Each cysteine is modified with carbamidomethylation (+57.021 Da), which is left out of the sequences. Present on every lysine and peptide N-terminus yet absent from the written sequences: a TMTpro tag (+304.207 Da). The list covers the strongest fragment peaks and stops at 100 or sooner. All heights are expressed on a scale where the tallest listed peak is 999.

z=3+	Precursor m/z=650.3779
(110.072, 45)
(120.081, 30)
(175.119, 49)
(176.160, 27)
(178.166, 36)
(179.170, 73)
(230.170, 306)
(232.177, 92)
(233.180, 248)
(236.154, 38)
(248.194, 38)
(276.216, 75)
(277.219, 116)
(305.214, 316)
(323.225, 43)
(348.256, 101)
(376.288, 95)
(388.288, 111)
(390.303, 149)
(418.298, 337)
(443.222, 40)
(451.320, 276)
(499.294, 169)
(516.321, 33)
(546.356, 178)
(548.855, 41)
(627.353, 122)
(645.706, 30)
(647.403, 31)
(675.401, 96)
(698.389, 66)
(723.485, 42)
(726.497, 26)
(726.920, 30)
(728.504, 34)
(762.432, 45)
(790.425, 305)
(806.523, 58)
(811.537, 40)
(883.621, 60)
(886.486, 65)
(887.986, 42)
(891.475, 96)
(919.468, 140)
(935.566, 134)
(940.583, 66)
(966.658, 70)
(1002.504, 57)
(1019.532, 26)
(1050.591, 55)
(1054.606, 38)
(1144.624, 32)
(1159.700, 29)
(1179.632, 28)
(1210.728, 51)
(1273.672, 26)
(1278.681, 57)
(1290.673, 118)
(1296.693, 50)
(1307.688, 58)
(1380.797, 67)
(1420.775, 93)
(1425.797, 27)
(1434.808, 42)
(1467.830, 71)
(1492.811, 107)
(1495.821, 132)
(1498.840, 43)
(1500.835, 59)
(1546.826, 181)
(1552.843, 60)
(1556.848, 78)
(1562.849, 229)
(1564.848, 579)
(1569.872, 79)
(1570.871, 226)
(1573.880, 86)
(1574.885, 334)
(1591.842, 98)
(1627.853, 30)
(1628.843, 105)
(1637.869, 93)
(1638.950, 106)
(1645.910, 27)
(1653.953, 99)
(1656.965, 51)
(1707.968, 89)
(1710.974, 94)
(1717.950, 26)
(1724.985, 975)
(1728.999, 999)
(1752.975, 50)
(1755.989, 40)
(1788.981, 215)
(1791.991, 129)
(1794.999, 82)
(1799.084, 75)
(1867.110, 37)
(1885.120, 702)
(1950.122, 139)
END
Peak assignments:
ion	m/z
b1	418.298
tag ion	305.214
b4	790.425
y1	451.320
b2	546.356
a1	390.303
b5	919.468
b3	675.401
a5	891.475
y7-64	1467.830
y3-64	966.658
y2	883.621
b6-64	1002.504
y5-64	1210.728
a4	762.432
b7-64	1434.808
a3	647.403
y4	1159.700
Best candidate: LQEDEM[Oxidation]KK
Certainty: 90%
Formula: C66[13C]21H148N14[15N]6O26S
Monoisotopic mass: 1948.1121 Da
Share of listed intensity explained: 20%
Bond coverage: 7 of 7
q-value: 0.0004
Source protein: UBX domain-containing protein 1 isoform X1 (UBXN1, A0A9F2RAB9)
Location: 141-148

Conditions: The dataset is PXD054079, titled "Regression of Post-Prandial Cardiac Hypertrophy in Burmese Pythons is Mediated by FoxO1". Material from Python bivittatus was analysed. Recorded for this sample: material: heart ventricle tissue; mixed: pooled feeding timepoints (TMT multiplex). Cleaved with trypsin. The peptides were measured on Q Exactive HF-X. Fragment peaks have been charge-reduced to 1+ wherever their charge could be determined.